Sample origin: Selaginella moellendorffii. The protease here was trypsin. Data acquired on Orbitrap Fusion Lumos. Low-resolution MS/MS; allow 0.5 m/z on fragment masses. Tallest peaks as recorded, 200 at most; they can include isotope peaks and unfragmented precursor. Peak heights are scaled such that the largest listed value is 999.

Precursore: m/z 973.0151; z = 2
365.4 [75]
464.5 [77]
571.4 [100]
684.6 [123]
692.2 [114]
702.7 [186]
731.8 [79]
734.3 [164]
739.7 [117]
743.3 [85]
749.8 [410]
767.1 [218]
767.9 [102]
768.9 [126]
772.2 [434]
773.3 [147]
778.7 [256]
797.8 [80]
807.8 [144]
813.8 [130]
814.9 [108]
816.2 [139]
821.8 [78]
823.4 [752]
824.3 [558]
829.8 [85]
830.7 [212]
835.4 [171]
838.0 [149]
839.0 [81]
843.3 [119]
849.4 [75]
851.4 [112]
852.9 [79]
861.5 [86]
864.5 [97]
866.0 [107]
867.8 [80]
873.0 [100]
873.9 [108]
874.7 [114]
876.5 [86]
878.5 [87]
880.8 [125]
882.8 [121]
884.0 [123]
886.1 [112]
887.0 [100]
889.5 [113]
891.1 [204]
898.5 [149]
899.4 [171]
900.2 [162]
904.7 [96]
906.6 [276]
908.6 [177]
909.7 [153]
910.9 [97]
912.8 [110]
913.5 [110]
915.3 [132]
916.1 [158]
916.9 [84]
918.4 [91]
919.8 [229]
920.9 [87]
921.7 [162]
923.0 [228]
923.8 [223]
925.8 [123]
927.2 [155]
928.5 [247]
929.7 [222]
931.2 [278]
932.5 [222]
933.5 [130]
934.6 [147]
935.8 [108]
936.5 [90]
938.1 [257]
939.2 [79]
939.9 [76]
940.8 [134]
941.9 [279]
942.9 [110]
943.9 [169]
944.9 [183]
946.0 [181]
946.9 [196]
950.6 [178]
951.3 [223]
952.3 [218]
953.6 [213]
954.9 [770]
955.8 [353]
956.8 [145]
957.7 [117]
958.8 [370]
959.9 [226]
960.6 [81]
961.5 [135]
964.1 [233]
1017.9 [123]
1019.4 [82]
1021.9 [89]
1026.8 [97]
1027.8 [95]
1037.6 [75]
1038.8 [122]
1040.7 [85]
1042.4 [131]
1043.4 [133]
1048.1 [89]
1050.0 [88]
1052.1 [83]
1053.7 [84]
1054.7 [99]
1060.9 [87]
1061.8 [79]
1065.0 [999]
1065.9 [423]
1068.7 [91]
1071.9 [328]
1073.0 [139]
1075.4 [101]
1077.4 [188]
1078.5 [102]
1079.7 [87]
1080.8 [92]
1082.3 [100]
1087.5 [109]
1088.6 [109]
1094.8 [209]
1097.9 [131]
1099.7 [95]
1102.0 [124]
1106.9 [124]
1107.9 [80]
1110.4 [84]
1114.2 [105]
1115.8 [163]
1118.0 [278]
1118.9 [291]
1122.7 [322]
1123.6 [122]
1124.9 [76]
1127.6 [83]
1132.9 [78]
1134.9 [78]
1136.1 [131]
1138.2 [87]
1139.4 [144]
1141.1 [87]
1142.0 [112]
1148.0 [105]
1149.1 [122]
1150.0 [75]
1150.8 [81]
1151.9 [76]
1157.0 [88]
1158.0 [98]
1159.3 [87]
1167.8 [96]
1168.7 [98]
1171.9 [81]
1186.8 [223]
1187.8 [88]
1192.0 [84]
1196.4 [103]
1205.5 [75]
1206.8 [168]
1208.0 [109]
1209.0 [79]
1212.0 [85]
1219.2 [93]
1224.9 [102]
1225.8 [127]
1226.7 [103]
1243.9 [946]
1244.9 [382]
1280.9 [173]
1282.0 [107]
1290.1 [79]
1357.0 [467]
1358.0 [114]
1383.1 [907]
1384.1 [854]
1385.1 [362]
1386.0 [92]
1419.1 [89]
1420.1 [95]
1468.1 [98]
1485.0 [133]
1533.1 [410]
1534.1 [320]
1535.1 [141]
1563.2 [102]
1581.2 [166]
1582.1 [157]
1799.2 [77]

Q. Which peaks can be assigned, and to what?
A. 365.4 y(3) +FAK, 464.5 y(4) +V, 830.7 y(7) +QTH, 958.8 y(8) +Q, 1071.9 y(9) +L, 1186.8 y(10) +D, 1243.9 y(11) +G, 1357.0 y(12) +L, 1485.0 y(13) +Q, 874.7 b(8), 1115.8 b(10) +LQ, 1225.8 b(11)-H2O, 684.6 b(6)-H2O or y(6)-H2O, 702.7 y(6) or b(6), 964.1 precursor-H2O++, 959.9 y(8) iso1, 1073.0 y(9) iso1, 1187.8 y(10) iso1, 1226.7 b(11)-H2O iso1, 1244.9 y(11) iso1, 1358.0 y(12) iso1

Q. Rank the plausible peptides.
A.
1. EFLAQLGDLQQTHVFAK (99%)